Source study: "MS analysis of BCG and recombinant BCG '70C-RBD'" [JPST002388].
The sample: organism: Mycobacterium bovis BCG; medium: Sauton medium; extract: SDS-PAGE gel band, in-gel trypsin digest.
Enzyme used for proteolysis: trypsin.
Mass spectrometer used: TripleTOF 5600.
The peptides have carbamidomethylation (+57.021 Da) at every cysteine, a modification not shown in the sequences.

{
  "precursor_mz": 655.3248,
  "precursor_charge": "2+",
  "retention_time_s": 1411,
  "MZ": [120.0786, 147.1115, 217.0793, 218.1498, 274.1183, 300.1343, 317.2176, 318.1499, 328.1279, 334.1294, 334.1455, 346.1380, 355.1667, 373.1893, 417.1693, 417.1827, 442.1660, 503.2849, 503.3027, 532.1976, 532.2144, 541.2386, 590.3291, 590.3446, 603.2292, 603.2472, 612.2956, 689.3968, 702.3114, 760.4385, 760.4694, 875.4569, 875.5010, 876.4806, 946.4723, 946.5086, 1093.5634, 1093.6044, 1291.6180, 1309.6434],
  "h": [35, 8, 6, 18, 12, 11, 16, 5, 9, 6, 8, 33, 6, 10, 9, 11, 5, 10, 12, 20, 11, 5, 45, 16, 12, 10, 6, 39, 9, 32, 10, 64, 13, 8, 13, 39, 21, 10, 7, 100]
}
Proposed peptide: ESFADAVSWVAK, 0.99
PTMs: none
Share of listed intensity explained: 75%
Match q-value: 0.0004
Observed mass: 1308.635 Da
Residues the ladder does not order: E1-S2
Interpreted peaks: y1 at 147.1115, y2 at 218.1498, y3 at 317.2176, y4 at 503.3027, y5 at 590.3291, y6 at 689.3968, y7 at 760.4385, y8 at 875.4569, y9 at 946.5086, y10 at 1093.5634, b2 at 217.0793, b3-18 at 346.1380, b4-18 at 417.1827, b5-18 at 532.1976, b6-18 at 603.2472, b7-18 at 702.3114, parent at 1309.6434, SW internal at 274.1183, VSW internal at 373.1893, imm. F at 120.0786